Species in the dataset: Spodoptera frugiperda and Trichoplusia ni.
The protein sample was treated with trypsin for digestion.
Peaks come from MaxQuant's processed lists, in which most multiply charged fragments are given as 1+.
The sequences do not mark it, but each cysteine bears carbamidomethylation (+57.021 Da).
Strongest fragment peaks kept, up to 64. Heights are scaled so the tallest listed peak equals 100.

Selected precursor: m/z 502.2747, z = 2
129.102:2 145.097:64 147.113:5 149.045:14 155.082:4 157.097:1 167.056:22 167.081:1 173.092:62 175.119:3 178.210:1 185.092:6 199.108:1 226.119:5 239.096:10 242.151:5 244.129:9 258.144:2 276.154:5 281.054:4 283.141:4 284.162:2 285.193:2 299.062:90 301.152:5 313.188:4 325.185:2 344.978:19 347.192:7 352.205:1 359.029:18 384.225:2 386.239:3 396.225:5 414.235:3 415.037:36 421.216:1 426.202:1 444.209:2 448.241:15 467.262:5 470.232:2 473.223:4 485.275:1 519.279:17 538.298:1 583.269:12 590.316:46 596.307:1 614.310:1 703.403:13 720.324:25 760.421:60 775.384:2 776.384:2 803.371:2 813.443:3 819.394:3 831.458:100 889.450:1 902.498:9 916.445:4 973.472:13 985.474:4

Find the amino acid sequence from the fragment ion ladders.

The precursor sits at m/z 502.2747 with charge 2+, so the neutral mass is 1002.535 Da.

y ions in order from the C-terminus, measured from water plus a proton (19.018):
y1 147.113: +128.095 = K
y2 276.154: +129.041 = E
y3 347.192: +71.038 = A
y4 448.241: +101.049 = T
y5 519.279: +71.038 = A
y6 590.316: +71.037 = A
y7 703.403: +113.087 = L/I
y8 760.421: +57.018 = G
y9 831.458: +71.037 = A
y10 902.498: +71.040 = A
Gap between the last y ion and the whole peptide (MH+): 101.04 = T

Beginning at a proton (1.007), read the b ions from the N-terminus:
b2 173.092: +172.085 = a mass that would fit A + T
b3 244.129: +71.037 = A
b4 301.152: +57.023 = G
b5 414.235: +113.083 = L/I
b6 485.275: +71.040 = A

Assigned peptide TAAGLAATAEK, theoretical mass 1002.535 Da. These steps cannot tell L from I.

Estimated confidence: very strong
Fragment ions: 147.113 = y1, 276.154 = y2, 347.192 = y3, 448.241 = y4, 519.279 = y5, 590.316 = y6, 703.403 = y7, 352.205 = y7(2+), 760.421 = y8, 831.458 = y9, 902.498 = y10, 173.092 = b2, 244.129 = b3, 301.152 = b4, 414.235 = b5, 485.275 = b6, 129.102 = y1-18, 258.144 = y2-18, 813.443 = y9-18, 155.082 = b2-18, 226.119 = b3-18, 283.141 = b4-18, 396.225 = b5-18, 467.262 = b6-18, 538.298 = b7-18, 145.097 = a2, 386.239 = a5, 242.151 = internal-AGL, 313.188 = internal-AAGL